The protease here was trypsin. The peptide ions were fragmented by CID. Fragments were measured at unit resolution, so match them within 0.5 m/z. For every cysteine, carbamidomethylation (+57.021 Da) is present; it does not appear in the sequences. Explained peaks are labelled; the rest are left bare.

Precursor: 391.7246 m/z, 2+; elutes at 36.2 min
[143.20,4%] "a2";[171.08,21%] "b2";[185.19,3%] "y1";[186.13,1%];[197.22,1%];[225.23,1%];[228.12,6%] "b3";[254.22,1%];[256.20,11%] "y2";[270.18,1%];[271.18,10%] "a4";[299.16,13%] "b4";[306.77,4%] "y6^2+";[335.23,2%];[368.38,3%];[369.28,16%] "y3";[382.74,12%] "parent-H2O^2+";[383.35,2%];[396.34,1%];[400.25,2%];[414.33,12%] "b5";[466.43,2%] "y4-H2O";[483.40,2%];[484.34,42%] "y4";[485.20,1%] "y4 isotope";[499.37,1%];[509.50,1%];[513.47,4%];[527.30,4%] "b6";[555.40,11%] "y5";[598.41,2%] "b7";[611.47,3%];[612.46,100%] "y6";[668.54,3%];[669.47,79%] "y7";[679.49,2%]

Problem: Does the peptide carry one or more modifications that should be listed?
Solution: Yes. Modification list: a heavy SILAC label on R8.

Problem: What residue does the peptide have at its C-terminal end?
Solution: Arginine [R].

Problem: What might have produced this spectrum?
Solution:
#1 LGGADIAR(+10) | 99%

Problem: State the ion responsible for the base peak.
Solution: The peak at m/z 612.46 comes from y6, that is, the last 6 residues (GADIAR), charge 1+.

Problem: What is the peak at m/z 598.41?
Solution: The m/z 598.41 peak is b7, meaning the first 7 residues (LGGADIA), charge 1+.

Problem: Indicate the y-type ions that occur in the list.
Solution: y1, y2, y3, y4, y5, y6 and y7.